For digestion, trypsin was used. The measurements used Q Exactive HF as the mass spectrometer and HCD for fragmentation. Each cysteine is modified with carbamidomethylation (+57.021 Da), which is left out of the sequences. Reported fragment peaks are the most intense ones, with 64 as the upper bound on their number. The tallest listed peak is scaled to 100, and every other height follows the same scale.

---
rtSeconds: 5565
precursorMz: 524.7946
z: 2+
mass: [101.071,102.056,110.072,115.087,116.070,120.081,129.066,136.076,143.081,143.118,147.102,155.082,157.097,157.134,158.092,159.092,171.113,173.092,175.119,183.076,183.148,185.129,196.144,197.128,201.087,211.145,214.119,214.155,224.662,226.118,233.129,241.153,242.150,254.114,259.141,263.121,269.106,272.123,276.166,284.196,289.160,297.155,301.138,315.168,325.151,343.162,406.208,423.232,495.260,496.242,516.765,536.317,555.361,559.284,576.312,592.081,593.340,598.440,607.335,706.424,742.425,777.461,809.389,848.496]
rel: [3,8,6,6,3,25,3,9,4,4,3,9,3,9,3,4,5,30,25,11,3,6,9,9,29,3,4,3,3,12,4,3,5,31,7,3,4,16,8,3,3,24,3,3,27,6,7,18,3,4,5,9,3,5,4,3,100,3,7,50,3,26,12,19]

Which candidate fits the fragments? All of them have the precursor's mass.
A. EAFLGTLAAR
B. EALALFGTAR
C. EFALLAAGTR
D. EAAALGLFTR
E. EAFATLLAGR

It is D, EAAALGLFTR. Matched b and y ions stand at 3 for A, 3 for B, 2 for C, 11 for D and 3 for E.

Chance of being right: 99%
Peak assignments:
a1 102.056
int AA-CO 115.087
imm. F 120.081
int AA 143.081
int LG-CO 143.118
int AL-CO 157.134
y1-NH3 158.092
int LG 171.113
a2 173.092
y1 175.119
b2-H2O 183.076
int AL 185.129
b2 201.087
int AAA 214.119
int ALG 242.150
b3-H2O 254.114
y2-NH3 259.141
b3 272.123
y2 276.166
int LGL 284.196
a4 315.168
b4-H2O 325.151
b4 343.162
y3-NH3 406.208
y3 423.232
b6-H2O 495.260
y4 536.317
y5-NH3 576.312
y5 593.340
y6 706.424
y7 777.461
y8 848.496